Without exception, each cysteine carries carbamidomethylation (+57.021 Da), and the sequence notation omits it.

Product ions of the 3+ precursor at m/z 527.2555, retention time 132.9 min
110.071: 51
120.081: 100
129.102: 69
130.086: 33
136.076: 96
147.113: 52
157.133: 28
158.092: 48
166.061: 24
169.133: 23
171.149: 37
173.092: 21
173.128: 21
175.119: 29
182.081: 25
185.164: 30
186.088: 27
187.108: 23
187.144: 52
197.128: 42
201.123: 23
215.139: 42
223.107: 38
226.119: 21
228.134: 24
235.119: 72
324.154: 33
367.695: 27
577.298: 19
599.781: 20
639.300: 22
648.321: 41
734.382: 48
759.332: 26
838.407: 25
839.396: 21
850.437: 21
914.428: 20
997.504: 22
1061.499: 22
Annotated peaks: y1 +K at 147.113, y8 at 914.428, y9 +F at 1061.499, y10++ +H at 599.781, b2 +NA at 186.088, y1-H2O at 129.102, y1-NH3 at 130.086, y5-CH4SO at 577.298, y8-CH4SO at 850.437, y9-CH4SO at 997.504, y11-H2O++ at 639.300, a2 at 158.092, imm(H) at 110.071, imm(F) at 120.081
Proposed peptides:
  NAVPHFTTAAEM(ox)FK 90%
PTMs: oxidation on M12
Formula: C71H106N18O21S
Theoretical neutral mass: 1578.7501 Da
Mass error: -3.4 ppm
Share of listed intensity explained: 37%
Bonds covered: 5 of 13
Protein: Protein disulfide-isomerase A5 (pdia5, A8WG75)
Location: 440-453
Species: Danio rerio

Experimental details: Sample source (organism): Danio rerio. TCA precipitation, PreOmics iST tryptic digestion, C18 nanoLC (180 min gradient), Q Exactive Plus DDA top10 positive mode, label-free spectral counts. Sample details: material: whole brain homogenate. Cleavage enzyme: trypsin.